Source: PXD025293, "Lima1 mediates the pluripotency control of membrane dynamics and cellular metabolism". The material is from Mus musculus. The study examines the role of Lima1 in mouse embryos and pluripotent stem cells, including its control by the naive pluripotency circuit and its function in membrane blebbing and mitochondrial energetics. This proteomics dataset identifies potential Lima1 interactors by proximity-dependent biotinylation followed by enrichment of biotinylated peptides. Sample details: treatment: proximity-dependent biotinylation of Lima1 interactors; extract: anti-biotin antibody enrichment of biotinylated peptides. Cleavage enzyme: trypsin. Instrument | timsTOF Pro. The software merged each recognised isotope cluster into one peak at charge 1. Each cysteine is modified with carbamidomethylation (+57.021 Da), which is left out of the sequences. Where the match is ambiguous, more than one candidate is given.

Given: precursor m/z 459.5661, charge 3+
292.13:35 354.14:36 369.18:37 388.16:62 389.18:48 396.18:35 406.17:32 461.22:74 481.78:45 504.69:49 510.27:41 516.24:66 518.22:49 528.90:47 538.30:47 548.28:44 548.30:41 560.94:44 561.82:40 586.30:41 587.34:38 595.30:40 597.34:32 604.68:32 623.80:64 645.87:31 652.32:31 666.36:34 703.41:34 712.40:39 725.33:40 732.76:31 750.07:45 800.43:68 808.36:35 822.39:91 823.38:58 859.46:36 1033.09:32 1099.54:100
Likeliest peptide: PYQEFTDHLVK, 60%
What each peak is:
389.18	b3
518.22	b4
712.40	y6
859.46	y7
1099.54	y9-NH3